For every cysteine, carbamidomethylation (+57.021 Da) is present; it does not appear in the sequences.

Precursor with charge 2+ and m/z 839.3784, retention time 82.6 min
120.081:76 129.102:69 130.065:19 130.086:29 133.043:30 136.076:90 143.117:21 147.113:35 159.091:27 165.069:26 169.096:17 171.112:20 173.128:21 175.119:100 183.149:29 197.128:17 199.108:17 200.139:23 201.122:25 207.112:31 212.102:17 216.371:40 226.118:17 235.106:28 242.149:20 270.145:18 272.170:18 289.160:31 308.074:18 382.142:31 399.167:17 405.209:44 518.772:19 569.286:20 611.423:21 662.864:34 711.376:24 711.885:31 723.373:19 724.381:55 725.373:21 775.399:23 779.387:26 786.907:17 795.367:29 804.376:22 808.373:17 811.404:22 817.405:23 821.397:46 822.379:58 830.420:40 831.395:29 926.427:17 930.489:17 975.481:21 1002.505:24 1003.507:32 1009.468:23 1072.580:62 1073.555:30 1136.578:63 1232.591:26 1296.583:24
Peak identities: y1 +R (175.119) | y3 +GG (289.160) | y7 (779.387) | y8 +M[Oxidation] (926.427) | y10 +PL (1136.578) | y11 +C (1296.583) | b2 +AY (235.106) | b3 +M[Oxidation] (382.142) | a2 (207.112) | imm F (120.081) | imm C(cam) (133.043) | imm Y (136.076)
Candidate: AYM[Oxidation]CPLM[Oxidation]TFIEGGR
Estimated probability: 90%
Runners-up: nothing close
PTMs: oxidation on M3 and oxidation on M7
Formula: C72H112N18O22S3
Theoretical neutral mass: 1676.7361 Da
Precursor mass error: +3.7 ppm
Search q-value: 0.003
Protein: SEC24 homolog C, COPII coat complex component (Sec24c, G3X972)
Protein positions: 432-445
Observed mass: 1676.742 Da

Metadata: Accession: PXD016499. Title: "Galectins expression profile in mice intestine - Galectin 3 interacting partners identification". This one is from Mus musculus. Sample details: strain: C57BL/6; material: jejunum enterocytes. The digesting enzyme was trypsin. Method used for fragmentation: HCD.